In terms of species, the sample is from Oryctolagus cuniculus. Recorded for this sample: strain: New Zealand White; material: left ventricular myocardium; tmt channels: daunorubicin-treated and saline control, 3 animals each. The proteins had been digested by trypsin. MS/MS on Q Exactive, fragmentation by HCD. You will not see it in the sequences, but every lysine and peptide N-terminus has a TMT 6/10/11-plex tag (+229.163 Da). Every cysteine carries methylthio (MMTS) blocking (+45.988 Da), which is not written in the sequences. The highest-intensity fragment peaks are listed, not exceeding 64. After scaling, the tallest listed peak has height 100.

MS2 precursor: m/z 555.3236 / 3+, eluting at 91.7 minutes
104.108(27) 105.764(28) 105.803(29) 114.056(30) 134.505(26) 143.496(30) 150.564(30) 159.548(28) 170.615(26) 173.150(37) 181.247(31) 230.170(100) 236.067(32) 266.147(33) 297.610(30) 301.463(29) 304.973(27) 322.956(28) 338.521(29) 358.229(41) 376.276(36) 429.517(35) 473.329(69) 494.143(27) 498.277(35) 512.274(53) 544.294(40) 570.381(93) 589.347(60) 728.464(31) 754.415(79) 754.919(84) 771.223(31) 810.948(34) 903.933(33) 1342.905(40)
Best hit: QEGPRPEAPPK (confident, 99%)
Modified residues: only the fixed ones
Molecular formula: C68[13C]8H124N18[15N]2O21
Calculated mass: 1662.9459 Da
Precursor error: +1.8 ppm
Explained intensity: 34%
Bond coverage: 7 of 10
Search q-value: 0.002
Protein match: Xin actin binding repeat containing 1 (XIRP1, G1U037)
Observed mass: 1662.949 Da
Order not shown by the fragments: P4-E7
Fragment ions: 230.170 is cleaved tag, 358.229 is b1, 376.276 is y1, 473.329 is y2, 512.274 is b7++, 544.294 is b3, 570.381 is y3, 589.347 is y9++